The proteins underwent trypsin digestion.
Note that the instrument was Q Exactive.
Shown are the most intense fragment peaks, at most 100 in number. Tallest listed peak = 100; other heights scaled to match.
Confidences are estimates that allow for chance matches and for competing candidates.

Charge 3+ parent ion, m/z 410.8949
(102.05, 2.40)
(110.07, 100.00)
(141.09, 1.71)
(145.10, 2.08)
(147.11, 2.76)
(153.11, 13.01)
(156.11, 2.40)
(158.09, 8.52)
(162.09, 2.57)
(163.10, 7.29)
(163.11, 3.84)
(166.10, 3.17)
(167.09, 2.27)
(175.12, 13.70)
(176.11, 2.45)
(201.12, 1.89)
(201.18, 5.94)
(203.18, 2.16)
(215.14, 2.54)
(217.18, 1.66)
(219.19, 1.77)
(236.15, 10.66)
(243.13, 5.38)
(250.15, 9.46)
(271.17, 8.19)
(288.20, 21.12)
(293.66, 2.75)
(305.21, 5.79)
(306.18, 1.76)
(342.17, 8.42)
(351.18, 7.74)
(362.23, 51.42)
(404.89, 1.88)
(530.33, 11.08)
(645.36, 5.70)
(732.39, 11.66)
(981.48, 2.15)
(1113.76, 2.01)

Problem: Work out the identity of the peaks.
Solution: immonium E (102.05); immonium H (110.07); y1-NH3 (158.09); y1 (175.12); internal LE-CO (215.14); internal LE (243.13); b2²⁺ (250.15); y2-NH3 (271.17); y2 (288.20); b3²⁺ (293.66); b4-H2O²⁺ (342.17); b4²⁺ (351.18); b1 (362.23); p-H2O³⁺ (404.89); y4 (530.33); y5 (645.36); y6 (732.39)

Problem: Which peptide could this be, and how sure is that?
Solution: {"[+304.2054]-GHSN[+0.9840]LEIR": "high, 99%"}

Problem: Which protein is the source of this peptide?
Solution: Secreted protein (T4C_6079, A0A0V1K6G5), residues 25 to 32; number of other genes with the same peptide: 3.

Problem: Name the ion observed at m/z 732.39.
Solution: At m/z 732.39: y6, corresponding to the last 6 residues (SNLEIR), charge 1+.

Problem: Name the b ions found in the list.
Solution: b1, b2, b3 and b4.